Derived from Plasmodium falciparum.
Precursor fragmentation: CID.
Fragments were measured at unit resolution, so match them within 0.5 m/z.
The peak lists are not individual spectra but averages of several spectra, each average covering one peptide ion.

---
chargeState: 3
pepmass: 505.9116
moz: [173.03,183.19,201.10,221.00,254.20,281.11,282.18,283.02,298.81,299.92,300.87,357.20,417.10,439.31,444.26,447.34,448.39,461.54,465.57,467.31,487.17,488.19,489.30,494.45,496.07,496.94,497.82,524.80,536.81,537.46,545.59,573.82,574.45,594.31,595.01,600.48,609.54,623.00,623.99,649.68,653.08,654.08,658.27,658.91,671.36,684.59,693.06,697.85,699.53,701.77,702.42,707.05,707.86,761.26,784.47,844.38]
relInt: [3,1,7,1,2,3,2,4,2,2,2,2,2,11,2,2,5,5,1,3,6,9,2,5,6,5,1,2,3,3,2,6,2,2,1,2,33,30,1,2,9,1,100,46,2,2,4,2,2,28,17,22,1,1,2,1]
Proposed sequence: LSAGDS[Phospho]TFGKPTVR, probability 60%; alternatively LSAGDST[Phospho]FGKPTVR, probability 30%; alternatively LSAGDSTFGKPT[Phospho]VR, probability 10%
The site of the modification is ambiguous.
Ions assigned, taking the likeliest candidate: 173.03 -> a2; 201.10 -> b2; 300.87 -> y5++; 439.31 -> y12+++; 444.26 -> b5; 488.19 -> y9-H3PO4++; 536.81 -> y9++; 573.82 -> y11-H3PO4++; 600.48 -> y5; 609.54 -> y12-H3PO4++; 623.00 -> y11++; 653.08 -> y13-H3PO4++; 658.27 -> y12++; 701.77 -> y13++